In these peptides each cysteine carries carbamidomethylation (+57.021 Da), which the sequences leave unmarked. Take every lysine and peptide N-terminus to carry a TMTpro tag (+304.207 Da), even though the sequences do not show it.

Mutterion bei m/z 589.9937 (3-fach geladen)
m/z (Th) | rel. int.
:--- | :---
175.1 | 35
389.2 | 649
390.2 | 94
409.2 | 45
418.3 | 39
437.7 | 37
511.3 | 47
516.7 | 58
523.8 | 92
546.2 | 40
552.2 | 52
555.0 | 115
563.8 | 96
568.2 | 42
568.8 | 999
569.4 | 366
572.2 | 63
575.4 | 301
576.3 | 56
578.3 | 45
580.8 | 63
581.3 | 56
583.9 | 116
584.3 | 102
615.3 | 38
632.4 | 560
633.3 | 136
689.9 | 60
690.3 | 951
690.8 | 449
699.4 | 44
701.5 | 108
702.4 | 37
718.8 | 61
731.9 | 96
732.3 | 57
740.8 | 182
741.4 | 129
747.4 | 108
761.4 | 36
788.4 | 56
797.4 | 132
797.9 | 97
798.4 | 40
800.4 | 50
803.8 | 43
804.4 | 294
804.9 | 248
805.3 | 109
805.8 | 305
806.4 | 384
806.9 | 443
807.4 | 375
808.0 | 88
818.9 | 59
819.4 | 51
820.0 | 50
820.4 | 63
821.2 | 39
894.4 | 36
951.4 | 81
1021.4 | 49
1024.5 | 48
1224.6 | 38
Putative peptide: RVTGVGFDQDTLR [0.99]
Modifications: only the fixed ones | Formula: C70[13C]7H127N21[15N]2O24 | Theoretical neutral mass: 1766.9600 Da | Precursor error: -0.4 ppm | Explained intensity: 47% | Cleavages seen: 7 of 12 | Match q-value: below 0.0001 | Neutral mass: 1766.959 Da | Order not fixed by the main ion series: R1-V5, Q9-D10
Fragment matches:
568.8  b8^2
690.3  b10^2
389.2  y3
632.4  y5
740.8  b11^2
633.3  y5 13C
797.4  b12^2
583.9  precursor-H2O^3
701.5  b4-NH3
747.4  y6
731.9  b11-H2O^2
390.2  y3 13C
951.4  y8
800.4  b5-NH3
1021.4  b7
511.3  b7^2
409.2  b5^2
615.3  y5-NH3
702.4  b4-NH3 13C
437.7  b6^2
894.4  y7
175.1  y1

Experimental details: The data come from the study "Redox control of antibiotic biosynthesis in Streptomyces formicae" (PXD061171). Sample organism: Streptomyces formicae. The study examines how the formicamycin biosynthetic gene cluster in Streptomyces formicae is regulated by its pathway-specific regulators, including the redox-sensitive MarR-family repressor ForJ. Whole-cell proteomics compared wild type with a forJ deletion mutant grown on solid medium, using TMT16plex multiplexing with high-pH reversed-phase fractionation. Experimental condition: material: whole-cell biomass; medium: SFM agar; time: 5 days growth. Proteolysis: trypsin. Instrument: Orbitrap Eclipse (fragmentation by CID). Fragment m/z values are accurate only to about 0.5.